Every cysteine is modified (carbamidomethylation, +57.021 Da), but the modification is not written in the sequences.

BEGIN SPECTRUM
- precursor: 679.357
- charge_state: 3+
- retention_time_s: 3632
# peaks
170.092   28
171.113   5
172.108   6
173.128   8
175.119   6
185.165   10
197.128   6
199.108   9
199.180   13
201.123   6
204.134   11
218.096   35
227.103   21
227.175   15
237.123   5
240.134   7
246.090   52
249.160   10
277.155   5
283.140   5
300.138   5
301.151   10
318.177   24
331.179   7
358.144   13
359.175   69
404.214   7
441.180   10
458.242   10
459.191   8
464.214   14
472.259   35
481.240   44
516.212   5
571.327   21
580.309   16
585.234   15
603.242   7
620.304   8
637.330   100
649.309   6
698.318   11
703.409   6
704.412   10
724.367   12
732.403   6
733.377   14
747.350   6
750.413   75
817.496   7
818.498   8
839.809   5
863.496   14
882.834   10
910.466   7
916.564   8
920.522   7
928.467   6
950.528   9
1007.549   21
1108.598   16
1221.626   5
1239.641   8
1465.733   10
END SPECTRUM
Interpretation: NMIIVPEMTGSIIGVYNGK [0.99]
PTMs: none; Chemical formula: C90H150N22O27S2; Calculated mass: 2035.0482 Da; Intensity explained: 77%; Bonds covered: 15 of 18; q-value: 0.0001; Protein match: 40S ribosomal protein S15 (RpS15, Q7JZW2); Protein positions: 85-103; Protein's organism: Drosophila melanogaster; Measured neutral mass: 2035.049 Da
Fragment assignments:
int. IG	171.113
int. SI-CO	173.128
int. VP	197.128
int. PE-CO	199.108
int. II-CO	199.180
int. SI	201.123
y2	204.134
a2	218.096
int. PE	227.103
int. II	227.175
b2	246.090
y3-NH3	301.151
y3	318.177
a3	331.179
int. PEM	358.144
b3	359.175
int. PEMT	459.191
y4-NH3	464.214
b4	472.259
y4	481.240
int. PEMTG	516.212
b5	571.327
y5	580.309
int. PEMTGS	603.242
y6-NH3	620.304
y6	637.330
y14-H2O^2+	724.367
y14^2+	733.377
y7	750.413
y8	863.496
b8	928.467
y9	950.528
y10	1007.549
y11	1108.598
y12-H2O	1221.626
y12	1239.641
y14	1465.733

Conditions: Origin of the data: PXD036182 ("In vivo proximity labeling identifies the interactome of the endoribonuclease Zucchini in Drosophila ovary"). The sample comes from Drosophila melanogaster. Recorded for this sample: material: ovary; genotype: transgenic Zucchini-TurboID; treatment: bait: Zucchini-TurboID; extract: streptavidin-enriched biotinylated peptides. For digestion, trypsin was used. MS2 spectra: HCD, acquired on Orbitrap Eclipse.